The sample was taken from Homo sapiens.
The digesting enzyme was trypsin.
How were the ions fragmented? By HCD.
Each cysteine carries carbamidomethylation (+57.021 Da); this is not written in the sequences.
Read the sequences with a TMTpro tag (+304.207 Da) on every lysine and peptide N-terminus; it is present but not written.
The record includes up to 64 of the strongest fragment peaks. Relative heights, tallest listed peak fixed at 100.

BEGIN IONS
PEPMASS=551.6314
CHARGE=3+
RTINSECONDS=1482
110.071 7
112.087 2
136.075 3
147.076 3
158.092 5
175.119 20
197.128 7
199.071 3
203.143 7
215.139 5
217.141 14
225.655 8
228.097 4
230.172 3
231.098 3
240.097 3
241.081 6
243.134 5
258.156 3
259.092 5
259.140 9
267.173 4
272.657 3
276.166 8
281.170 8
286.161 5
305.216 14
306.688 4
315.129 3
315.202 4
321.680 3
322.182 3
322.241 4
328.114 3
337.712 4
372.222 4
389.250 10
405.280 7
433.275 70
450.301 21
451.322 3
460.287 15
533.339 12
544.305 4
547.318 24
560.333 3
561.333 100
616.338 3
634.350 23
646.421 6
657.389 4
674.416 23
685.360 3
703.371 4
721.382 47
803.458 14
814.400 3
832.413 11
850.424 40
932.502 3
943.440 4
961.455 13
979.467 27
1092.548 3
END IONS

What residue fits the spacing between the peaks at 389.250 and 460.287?
With a residue mass of 71.037, alanine (A) matches the gap of 71.037.

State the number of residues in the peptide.
12 residues in total.

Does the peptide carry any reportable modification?
No, none.

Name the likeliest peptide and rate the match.
* QQLEESSSALTR 0.99

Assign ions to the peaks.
[(112.087, "Imm-R-NH3"), (158.092, "y1-NH3"), (175.119, "y1"), (197.128, "LT-H2O internal"), (215.139, "LT internal"), (231.098, "EE-CO internal"), (241.081, "EE-H2O internal"), (243.134, "LE internal"), (258.156, "y2-H2O"), (259.092, "EE internal"), (259.140, "y2-NH3"), (276.166, "y2"), (305.216, "whole tag"), (372.222, "y3-NH3"), (389.250, "y3"), (405.280, "a1"), (433.275, "b1"), (460.287, "y4"), (533.339, "a2"), (544.305, "b2-NH3"), (547.318, "y5"), (561.333, "b2"), (616.338, "y6-H2O"), (634.350, "y6"), (646.421, "a3"), (657.389, "b3-NH3"), (674.416, "b3"), (703.371, "y7-H2O"), (721.382, "y7"), (803.458, "b4"), (832.413, "y8-H2O"), (850.424, "y8"), (932.502, "b5"), (961.455, "y9-H2O"), (979.467, "y9"), (1092.548, "y10")]

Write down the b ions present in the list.
b1, b2, b3, b4 and b5.